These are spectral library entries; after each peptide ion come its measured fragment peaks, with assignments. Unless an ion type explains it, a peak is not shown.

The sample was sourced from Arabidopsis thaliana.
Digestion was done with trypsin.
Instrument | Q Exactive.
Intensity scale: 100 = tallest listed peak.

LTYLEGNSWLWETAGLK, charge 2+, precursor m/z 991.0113
360.190 28 b3-H2O
378.203 11 b3
489.298 12 y5
602.313 9 b5-H2O
618.354 16 y6
804.426 37 y7
917.510 33 y8
1103.594 29 y9
1190.625 18 y10
1304.666 23 y11
1344.669 10 y12-NH3
1361.690 100 y12
1472.731 15 y13-H2O
1490.736 64 y13
How sure: high

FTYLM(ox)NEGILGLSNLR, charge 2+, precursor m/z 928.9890
394.180 22 b3-H2O
412.190 8 b3
489.286 22 y4
602.361 4 y5
659.391 53 y6
772.477 64 y7
885.554 10 y8
942.578 87 y9
1071.625 36 y10
1185.663 100 y11
1268.704 66 y12-CH4SO
1332.699 58 y12
How sure: high

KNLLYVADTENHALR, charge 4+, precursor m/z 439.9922
420.725 59 y7(2+)
452.288 13 b4-NH3
478.235 54 y8(2+)
496.309 22 y4
504.749 30 y9-H2O(2+)
513.754 100 y9(2+)
593.319 11 y5-NH3
604.389 22 a5
610.349 51 y5
632.380 68 b5
731.454 13 b6
739.392 24 y6
840.438 19 y7
955.472 30 y8
1026.512 21 y9
How sure: high